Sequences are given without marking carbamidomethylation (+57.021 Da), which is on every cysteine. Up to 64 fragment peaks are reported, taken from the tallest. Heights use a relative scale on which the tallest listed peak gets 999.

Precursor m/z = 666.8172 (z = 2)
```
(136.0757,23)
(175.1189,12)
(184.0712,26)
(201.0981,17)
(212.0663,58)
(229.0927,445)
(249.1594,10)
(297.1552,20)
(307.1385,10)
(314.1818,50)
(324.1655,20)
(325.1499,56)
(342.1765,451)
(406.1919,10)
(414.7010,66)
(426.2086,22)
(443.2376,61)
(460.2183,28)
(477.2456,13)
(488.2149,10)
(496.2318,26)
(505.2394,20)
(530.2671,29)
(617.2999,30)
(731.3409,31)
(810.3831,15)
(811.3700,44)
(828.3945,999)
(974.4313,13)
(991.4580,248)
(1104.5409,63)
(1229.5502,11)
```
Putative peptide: NNLYPNSSPGNR (prob. 99%)
Modifications: none
Monoisotopic mass: 1331.6218 Da
Error: -1.5 ppm
Intensity explained: 96%
Backbone bonds with an ion: 8 of 11
Observed mass: 1331.620 Da
Fragment matches: imm(Y) = 136.0757, y1 = 175.1189, a2 = 201.0981, b2-NH3 = 212.0663, b2 = 229.0927, a3 = 314.1818, b3-H2O = 324.1655, b3-NH3 = 325.1499, b3 = 342.1765, y8-NH3²⁺ = 406.1919, y8²⁺ = 414.7010, y4-NH3 = 426.2086, y4 = 443.2376, a4 = 477.2456, b4-NH3 = 488.2149, y9²⁺ = 496.2318, b4 = 505.2394, y5 = 530.2671, y6 = 617.2999, y7 = 731.3409, y8-H2O = 810.3831, y8-NH3 = 811.3700, y8 = 828.3945, y9-NH3 = 974.4313, y9 = 991.4580, y10 = 1104.5409

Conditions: Experimental condition: run type: standard. The experiment used HCD for fragmentation. Material: synthetic peptides.